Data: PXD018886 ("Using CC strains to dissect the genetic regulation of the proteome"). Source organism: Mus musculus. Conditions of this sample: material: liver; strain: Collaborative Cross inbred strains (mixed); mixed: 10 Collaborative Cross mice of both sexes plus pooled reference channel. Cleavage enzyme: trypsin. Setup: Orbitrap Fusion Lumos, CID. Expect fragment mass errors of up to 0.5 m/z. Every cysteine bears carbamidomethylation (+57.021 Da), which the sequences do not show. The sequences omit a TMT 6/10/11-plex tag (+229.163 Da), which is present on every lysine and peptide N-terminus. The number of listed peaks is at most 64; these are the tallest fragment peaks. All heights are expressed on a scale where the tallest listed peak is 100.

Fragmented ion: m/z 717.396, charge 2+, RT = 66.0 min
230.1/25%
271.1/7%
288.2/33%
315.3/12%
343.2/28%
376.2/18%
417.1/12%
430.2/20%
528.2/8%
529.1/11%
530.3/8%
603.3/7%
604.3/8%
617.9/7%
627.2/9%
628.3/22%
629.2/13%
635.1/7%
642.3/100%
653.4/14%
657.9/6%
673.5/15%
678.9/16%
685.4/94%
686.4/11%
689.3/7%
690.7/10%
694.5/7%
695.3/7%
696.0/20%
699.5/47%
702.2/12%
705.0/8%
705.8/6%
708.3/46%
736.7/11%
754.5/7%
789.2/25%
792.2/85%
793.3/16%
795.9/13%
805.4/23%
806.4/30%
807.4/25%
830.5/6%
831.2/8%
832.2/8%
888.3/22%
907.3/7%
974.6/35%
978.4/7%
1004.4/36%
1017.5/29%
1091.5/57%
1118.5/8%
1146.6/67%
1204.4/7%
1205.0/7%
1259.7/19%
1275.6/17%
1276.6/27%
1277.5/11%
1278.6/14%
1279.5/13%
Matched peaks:
y2+ +LR: 288.2
y3+ +E: 417.1
y6+ +FVE: 792.2
y7+ +D: 907.3
y8+ +P: 1004.4
y9+ +S: 1091.5
b1+ +L: 343.2
b2+ +S: 430.2
b4+ +PD: 642.3
b6+ +FV: 888.3
b7+ +E: 1017.5
b8+ +E: 1146.6
b9+ +L: 1259.7
y2-NH3+: 271.1
y4-H2O+: 528.2
y5-NH3+: 628.3
a1+: 315.3
a8+: 1118.5
precursor-H2O++: 708.3
y6+ isotope: 793.3
Candidates, best first: {"LSPDFVEELR": 0.99}
Modified residues: only the fixed ones
Elemental formula: C62[13C]4H105N14[15N]O20
Explained intensity: 48%
Bond coverage: 8 of 9
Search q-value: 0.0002
Order not shown by the fragments: F5-V6